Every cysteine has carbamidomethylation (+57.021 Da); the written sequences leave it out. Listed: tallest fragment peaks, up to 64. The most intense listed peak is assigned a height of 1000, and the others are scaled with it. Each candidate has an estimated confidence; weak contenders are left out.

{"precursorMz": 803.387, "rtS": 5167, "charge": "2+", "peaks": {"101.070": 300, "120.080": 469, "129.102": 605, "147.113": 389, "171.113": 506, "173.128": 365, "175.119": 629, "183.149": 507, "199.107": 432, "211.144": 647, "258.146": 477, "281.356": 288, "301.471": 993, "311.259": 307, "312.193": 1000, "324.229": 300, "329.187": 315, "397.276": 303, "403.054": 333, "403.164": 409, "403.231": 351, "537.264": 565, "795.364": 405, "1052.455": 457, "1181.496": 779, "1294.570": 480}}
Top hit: TPLLEEQEENFEK [confident]
Modifications: none
Chemical formula: C70H108N16O27
Calculated monoisotopic mass: 1604.7570 Da
Matched intensity: 66%
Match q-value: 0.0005
Order taken from the database: T1-P2, E6-Q7, N10-E12
Fragment ions:
* 101.070 = imm(Q)
* 120.080 = imm(F)
* 129.102 = y1-H2O
* 147.113 = y1
* 171.113 = a2
* 183.149 = PL-CO internal
* 199.107 = b2
* 211.144 = PL internal
* 258.146 = y2-H2O
* 312.193 = b3
* 324.229 = PLL internal
* 537.264 = y4
* 795.364 = y6
* 1052.455 = y8
* 1181.496 = y9
* 1294.570 = y10

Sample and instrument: The sample was obtained from Sus scrofa domesticus. The protein sample was treated with trypsin for digestion. Instrument: Q Exactive HF (fragmentation by HCD).